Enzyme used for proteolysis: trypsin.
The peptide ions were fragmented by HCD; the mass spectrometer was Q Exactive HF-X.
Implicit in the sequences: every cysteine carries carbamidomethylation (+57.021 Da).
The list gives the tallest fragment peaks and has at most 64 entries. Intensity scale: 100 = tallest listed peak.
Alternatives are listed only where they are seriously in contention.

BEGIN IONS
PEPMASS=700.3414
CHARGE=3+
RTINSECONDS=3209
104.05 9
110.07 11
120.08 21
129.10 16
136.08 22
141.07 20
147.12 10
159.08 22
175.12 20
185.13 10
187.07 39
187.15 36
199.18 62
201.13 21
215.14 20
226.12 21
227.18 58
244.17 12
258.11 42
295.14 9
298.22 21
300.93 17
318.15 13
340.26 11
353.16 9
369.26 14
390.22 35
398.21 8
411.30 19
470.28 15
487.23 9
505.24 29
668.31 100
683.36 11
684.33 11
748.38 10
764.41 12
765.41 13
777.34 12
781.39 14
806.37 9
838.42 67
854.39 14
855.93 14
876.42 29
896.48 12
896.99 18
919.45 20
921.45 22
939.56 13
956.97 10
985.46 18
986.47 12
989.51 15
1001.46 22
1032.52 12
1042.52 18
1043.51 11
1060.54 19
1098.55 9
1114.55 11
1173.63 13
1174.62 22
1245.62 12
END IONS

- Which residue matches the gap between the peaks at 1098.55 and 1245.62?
  Taking the difference yields 147.07, in agreement with phenylalanine (F), residue mass 147.07.

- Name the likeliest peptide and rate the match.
  ADAMSQHLFLM(+15.99)GLYDTNR - firm

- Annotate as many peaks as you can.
  - Imm-M, 104.05
- Imm-H, 110.07
- Imm-F, 120.08
- Imm-Y, 136.08
- a2, 159.08
- y1, 175.12
- b2, 187.07
- b3, 258.11
- int(LM(+15.99)G), 318.15
- int(SQH), 353.16
- y3, 390.22
- y4-H2O, 487.23
- y4, 505.24
- y5, 668.31
- y12^2+, 748.38
- y6, 781.39
- y7, 838.42
- b8, 854.39
- y14^2+, 855.93
- y15^2+, 921.45
- y16^2+, 956.97
- y8, 985.46
- b9, 1001.46
- y9, 1098.55
- b10, 1114.55
- y10, 1245.62
Probable co-eluting peptide: LLAAIIEQTADDK (2+), giving y1 147.12, b2 227.18, b3 298.22, b4 369.26, y7 806.37, y8 919.45, y11 1174.62